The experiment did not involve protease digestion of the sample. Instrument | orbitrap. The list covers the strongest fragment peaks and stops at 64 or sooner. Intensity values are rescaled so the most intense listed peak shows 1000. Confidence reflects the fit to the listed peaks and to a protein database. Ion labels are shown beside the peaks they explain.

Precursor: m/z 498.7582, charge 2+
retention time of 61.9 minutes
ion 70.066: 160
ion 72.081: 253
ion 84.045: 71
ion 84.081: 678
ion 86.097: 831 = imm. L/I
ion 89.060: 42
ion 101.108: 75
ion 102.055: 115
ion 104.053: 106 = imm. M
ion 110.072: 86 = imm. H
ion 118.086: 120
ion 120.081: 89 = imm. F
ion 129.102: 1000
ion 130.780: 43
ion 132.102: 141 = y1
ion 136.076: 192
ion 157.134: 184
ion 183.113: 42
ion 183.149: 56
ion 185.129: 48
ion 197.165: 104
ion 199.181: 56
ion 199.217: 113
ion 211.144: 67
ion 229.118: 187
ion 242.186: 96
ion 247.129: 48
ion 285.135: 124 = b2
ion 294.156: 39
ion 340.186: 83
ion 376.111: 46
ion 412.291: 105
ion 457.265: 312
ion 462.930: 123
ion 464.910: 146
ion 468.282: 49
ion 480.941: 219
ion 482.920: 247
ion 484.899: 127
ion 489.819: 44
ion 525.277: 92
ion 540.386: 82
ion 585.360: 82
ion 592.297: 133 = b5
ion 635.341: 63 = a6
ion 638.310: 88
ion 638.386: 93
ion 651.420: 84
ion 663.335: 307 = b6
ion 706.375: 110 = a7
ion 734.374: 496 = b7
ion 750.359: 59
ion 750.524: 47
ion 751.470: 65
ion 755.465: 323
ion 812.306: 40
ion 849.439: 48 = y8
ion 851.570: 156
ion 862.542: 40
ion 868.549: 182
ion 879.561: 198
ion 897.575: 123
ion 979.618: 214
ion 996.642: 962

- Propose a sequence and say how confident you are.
  FHLGHAAML
P(correct): 0.99
Apparently also in the isolation window: KLGLKPLEV, charge 2, m/z 498.83; its peaks: y1 118.086, b2 242.186, y2 247.129, b4 412.291, y4 457.265, b5 540.386, y5 585.360, b7 750.524, y7 755.465, y8 868.549, b8 879.561